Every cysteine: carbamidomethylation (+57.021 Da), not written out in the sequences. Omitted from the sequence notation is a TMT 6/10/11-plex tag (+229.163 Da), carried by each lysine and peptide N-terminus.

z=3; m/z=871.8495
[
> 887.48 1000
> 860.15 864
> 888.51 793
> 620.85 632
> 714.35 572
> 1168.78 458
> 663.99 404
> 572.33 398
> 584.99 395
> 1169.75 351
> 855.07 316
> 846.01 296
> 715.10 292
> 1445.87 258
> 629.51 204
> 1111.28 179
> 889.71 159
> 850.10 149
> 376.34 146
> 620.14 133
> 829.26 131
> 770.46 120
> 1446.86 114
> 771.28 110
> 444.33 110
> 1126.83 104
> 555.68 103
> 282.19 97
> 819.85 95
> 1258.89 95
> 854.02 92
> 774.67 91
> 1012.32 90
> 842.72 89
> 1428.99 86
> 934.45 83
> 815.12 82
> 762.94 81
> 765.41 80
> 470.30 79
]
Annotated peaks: 376.34 = y1 +K, 572.33 = y3 +PV, 887.48 = y6 +PSM, 444.33 = y6^2, 1168.78 = y9 +PLA, 584.99 = y9^2, 770.46 = b6, 1445.87 = b13, 663.99 = b12-18^2, 714.35 = b13-18^2, 762.94 = b14-18^2, 855.07 = b16-18^2, 629.51 = b11^2 or a5, 1169.75 = y9+i, 1446.86 = b13+i
Peptide call: AGVLSLLSSSISTPLAPSMPVK
Estimated probability: 0.60

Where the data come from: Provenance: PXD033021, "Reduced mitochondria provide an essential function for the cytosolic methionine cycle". organism=Paratrimastix pyriformis. The sample: material: cells; tmt channels: differential centrifugation subcellular fractions (LOPIT). Enzymatic digestion was performed using trypsin. Peptides were fragmented with CID and the spectra were recorded on Orbitrap Fusion. Low-resolution MS/MS; allow 0.5 m/z on fragment masses.